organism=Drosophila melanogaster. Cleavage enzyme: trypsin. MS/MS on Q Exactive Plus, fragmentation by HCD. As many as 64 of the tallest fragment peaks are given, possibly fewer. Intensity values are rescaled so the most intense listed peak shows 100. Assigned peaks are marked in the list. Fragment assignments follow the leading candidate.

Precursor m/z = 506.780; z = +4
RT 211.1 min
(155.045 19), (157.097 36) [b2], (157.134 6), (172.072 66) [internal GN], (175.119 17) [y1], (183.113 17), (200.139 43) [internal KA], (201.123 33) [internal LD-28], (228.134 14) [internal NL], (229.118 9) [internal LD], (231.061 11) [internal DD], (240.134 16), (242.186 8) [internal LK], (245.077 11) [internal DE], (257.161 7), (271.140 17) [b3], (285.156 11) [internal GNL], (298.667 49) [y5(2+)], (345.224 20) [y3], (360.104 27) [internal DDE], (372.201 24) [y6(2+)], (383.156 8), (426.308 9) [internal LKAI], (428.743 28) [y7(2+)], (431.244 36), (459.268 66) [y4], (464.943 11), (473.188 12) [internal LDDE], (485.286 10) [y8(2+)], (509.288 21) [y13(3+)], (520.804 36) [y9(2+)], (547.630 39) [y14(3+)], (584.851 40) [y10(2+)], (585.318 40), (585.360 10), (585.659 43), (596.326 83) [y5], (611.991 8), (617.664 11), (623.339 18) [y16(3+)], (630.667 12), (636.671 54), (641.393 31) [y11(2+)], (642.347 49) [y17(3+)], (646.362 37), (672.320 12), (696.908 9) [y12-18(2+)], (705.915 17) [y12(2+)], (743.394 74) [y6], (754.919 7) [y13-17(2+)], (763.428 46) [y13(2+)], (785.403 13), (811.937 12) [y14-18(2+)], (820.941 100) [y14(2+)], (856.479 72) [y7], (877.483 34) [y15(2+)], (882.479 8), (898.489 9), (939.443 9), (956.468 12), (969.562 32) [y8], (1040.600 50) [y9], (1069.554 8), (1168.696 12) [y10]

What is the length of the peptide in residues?
Residues: 18.

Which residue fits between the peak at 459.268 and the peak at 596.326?
The residue matching the gap of 137.058 is histidine (H), residue mass 137.059.

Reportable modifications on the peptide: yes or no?
The answer is no.

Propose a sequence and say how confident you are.
VGNLDDELKAILFHNGLR
Est. probability: 0.99

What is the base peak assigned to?
That peak, m/z 820.941, is y14(2+): the last 14 residues (DDELKAILFHNGLR), charge 2+.